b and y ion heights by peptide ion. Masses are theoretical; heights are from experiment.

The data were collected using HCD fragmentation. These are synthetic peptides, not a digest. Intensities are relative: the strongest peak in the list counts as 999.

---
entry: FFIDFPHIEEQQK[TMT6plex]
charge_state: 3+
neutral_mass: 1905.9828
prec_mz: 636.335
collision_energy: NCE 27
mz: [295.144,376.276,408.228,504.334,570.814,619.341,632.393,692.875,750.388,761.435,806.930,880.464,890.478,1003.562]
y: [480,150,30,70,120,460,50,260,539,40,999,150,120,40]
assignment: ["b2","y1","b3","y2","y7^2+","y8^2+","y3","y9^2+","y10^2+","y4","y11^2+","y12^2+","y5","y6"]

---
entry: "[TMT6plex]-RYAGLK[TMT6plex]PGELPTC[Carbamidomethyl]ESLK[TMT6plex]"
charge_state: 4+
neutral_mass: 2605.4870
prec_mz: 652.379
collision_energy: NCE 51
mz: [193.639,339.200,376.276,383.250,386.271,395.742,415.601,434.608,477.622,489.360,549.335,574.371,576.392,620.372,622.898,651.408,677.393,705.434,715.930,772.472,790.477,865.465,966.513]
y: [40,40,999,40,220,20,10,70,230,320,30,290,440,40,40,150,80,150,400,70,270,80,30]
assignment: ["b1^2+","b4^2+","y1","b6^3+","b1","b5^2+","b7^3+","b8^3+","b9^3+","y2","b2","b6^2+","y3","b3","b7^2+","b8^2+","b4","y4","b9^2+","b10^2+","b5","y5","y6"]

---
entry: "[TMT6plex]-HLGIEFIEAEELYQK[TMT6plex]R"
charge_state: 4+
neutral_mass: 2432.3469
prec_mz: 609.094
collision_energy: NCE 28
mz: [175.119,240.660,269.171,325.713,330.721,367.229,390.234,412.253,463.768,468.795,480.313,503.282,520.311,533.316,537.335,584.832,597.838,633.356,650.419,697.878,754.420,779.461,823.499,827.954,892.475,926.530,977.528,1039.614]
y: [20,20,120,90,10,90,519,30,320,60,60,10,30,100,260,50,180,500,130,999,480,250,10,380,180,150,10,20]
assignment: ["y1","b2^2+","b3^2+","b4^2+","y3^2+","b1","b5^2+","y4^2+","b6^2+","y5^2+","b2","y10^3+","b7^2+","y6^2+","b3","b8^2+","y7^2+","y8^2+","b4","y9^2+","y10^2+","b5","y4","y11^2+","y12^2+","b6","y14^2+","b7"]